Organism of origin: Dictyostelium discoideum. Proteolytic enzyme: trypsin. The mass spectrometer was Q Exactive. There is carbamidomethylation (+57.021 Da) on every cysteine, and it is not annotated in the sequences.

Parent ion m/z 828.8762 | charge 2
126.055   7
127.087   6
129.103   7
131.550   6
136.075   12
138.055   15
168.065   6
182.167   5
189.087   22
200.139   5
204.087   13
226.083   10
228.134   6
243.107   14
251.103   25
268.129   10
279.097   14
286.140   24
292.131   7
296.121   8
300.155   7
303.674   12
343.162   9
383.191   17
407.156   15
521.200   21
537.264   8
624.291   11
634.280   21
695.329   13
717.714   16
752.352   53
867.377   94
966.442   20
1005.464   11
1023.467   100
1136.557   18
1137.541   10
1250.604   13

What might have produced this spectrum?
1. DYQNLGVN[+0.9840]GASSSSTR (confidence 99%)

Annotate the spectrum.
136.075 (imm(Y)) | 189.087 (int. ST) | 200.139 (int. NL-CO) | 228.134 (int. NL) | 243.107 (int. QN) | 251.103 (a2) | 279.097 (b2) | 292.131 (int. YQ) | 343.162 (int. VN[+0.9840]GA) | 407.156 (b3) | 521.200 (b4) | 537.264 (y5) | 624.291 (y6) | 634.280 (b5) | 695.329 (y7) | 752.352 (y8) | 867.377 (y9) | 966.442 (y10) | 1005.464 (y11-H2O) | 1023.467 (y11) | 1136.557 (y12) | 1250.604 (y13)

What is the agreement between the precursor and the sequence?
theoretical_mz=828.8766; error=-0.5 ppm.